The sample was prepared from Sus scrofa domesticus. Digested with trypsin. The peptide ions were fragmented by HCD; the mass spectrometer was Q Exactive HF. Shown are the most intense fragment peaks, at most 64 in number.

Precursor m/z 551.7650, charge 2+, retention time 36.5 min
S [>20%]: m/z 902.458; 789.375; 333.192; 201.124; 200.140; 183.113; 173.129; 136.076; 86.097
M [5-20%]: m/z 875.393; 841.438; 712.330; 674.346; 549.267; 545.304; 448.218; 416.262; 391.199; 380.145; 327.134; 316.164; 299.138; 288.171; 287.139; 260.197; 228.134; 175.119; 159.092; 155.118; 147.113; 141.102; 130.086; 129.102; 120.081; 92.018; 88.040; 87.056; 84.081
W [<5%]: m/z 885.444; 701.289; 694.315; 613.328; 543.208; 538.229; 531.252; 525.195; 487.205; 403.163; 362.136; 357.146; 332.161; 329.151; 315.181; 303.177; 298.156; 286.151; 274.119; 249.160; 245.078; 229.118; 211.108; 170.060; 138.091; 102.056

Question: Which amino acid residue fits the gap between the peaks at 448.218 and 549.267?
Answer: Observed difference: 101.049. Matching residue: threonine (T). Residue mass: 101.048.

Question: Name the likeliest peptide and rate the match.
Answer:
1. NLYYTDWK (99%)

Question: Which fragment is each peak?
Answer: imm. K-NH3 at 84.081, imm. L/I at 86.097, a1 at 87.056, imm. D at 88.040, y1-H2O at 129.102, y1-NH3 at 130.086, imm. Y at 136.076, y1 at 147.113, imm. W at 159.092, a2 at 200.140, b2-NH3 at 211.108, b2 at 228.134, internal YY-CO at 299.138, y2-H2O at 315.181, y2-NH3 at 316.164, internal YY at 327.134, y2 at 333.192, internal YTD-H2O at 362.136, internal YTD at 380.145, b3 at 391.199, internal TDW at 403.163, y3 at 448.218, y4-H2O at 531.252, internal YYTD at 543.208, y4 at 549.267, y5-H2O at 694.315, y5 at 712.330, y6 at 875.393
Probably co-isolated: SILDEELQR, charge 2, m/z 551.79; its peaks: y1 at 175.119, b2 at 201.124, y2 at 303.177, y3 at 416.262, y4 at 545.304, y5 at 674.346, y6 at 789.375, y7 at 902.458